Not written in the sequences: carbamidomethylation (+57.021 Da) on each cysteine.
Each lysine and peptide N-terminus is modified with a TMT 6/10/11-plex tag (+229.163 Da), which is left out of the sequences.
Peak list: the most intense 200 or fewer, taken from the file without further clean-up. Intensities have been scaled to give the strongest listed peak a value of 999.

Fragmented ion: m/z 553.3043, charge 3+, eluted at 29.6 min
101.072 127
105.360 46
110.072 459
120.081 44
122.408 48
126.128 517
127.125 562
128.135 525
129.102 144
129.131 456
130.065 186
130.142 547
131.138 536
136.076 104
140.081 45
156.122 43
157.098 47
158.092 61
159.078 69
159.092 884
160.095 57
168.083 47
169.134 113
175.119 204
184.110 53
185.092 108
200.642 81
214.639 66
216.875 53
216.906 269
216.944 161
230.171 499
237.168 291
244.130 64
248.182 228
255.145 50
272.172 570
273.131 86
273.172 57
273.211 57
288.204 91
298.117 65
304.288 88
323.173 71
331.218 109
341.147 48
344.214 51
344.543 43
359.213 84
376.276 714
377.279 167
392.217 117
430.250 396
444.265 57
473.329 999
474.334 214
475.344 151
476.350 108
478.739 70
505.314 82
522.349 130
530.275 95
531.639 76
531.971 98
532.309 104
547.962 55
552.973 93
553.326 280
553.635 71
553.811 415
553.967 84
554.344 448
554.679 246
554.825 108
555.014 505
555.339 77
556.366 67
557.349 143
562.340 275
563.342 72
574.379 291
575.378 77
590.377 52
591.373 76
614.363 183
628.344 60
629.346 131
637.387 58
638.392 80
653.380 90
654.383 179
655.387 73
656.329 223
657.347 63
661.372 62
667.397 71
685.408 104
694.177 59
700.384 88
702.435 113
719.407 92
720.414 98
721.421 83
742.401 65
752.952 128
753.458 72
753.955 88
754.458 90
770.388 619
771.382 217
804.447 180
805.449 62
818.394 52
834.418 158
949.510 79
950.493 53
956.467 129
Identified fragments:
immonium Q 101.072
reporter ion 126.128
reporter ion 127.125
reporter ion 128.135
reporter ion 129.131
reporter ion 130.142
reporter ion 131.138
immonium W 159.092
immonium W 13C 160.095
intact tag 230.171
y2²⁺ 237.168
a1 331.218
int. PEN 341.147
b1 359.213
y1 376.276
y1 13C 377.279
b2 430.250
y2 473.329
y2 13C 474.334
y3-H2O 556.366
y3-NH3 557.349
y3 574.379
y3 13C 575.378
y4-NH3 685.408
y4 702.435
b5 770.388
b6 956.467
Peptide call: EAPENWQTPK
Match probability: 99%
Mods: only the fixed ones
Monoisotopic mass: 1656.8877 Da
Mass error: +2.0 ppm
Intensity explained: 46%
Backbone bonds with an ion: 7 of 9
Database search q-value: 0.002
Taxon: Rattus norvegicus
Order taken from the database: P3-N5

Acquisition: The analysed material came from Rattus norvegicus. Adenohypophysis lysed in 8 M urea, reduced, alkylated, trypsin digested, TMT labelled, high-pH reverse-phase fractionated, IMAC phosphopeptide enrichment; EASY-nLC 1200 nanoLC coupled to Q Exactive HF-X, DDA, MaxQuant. The protein sample was treated with trypsin for digestion. Dissociation method: HCD.